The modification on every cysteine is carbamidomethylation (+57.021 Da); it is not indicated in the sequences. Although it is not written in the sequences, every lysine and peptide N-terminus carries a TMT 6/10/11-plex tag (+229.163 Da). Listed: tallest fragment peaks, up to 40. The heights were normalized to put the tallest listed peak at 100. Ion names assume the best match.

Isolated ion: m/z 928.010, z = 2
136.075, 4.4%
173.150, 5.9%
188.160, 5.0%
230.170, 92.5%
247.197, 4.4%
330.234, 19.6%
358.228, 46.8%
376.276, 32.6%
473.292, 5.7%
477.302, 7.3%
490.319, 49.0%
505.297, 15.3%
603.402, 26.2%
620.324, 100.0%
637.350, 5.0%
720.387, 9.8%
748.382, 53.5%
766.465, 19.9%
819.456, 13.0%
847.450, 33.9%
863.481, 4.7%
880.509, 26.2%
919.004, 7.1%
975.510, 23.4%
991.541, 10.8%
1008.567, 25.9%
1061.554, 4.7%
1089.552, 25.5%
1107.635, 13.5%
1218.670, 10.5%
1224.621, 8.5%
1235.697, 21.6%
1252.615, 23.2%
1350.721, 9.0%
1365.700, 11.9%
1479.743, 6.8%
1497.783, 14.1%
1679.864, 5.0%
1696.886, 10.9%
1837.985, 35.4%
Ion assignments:
m/z 136.075: Y immonium
m/z 230.170: tag ion
m/z 330.234: a1
m/z 358.228: b1
m/z 376.276: y1
m/z 473.292: y2-NH3
m/z 477.302: a2
m/z 490.319: y2
m/z 505.297: b2
m/z 603.402: y3
m/z 620.324: b3
m/z 720.387: a4
m/z 748.382: b4
m/z 766.465: y4
m/z 819.456: a5
m/z 847.450: b5
m/z 863.481: y5-NH3
m/z 880.509: y5
m/z 919.004: precursor-H2O++
m/z 975.510: b6
m/z 991.541: y6-NH3
m/z 1008.567: y6
m/z 1061.554: a7
m/z 1089.552: b7
m/z 1107.635: y7
m/z 1218.670: y8-NH3
m/z 1224.621: a8
m/z 1235.697: y8
m/z 1252.615: b8
m/z 1350.721: y9
m/z 1365.700: b9
m/z 1479.743: b10
m/z 1497.783: y10
Candidate peptides:
#1 QFDQVQNYINK, very high
Mods: only the fixed ones
Formula: C78[13C]8H133N19[15N]2O24
Calculated monoisotopic mass: 1854.0041 Da
Intensity explained: 92%
Bond coverage: 10 of 10
Protein match: Putative aldehyde dehydrogenase (SAV2122, Q99SD6)
Protein positions: 326-336
Protein's organism: Staphylococcus aureus

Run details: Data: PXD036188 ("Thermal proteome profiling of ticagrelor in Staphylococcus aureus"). The sample was taken from Staphylococcus aureus. Digestion enzyme: trypsin. For these measurements the instrument was Q Exactive.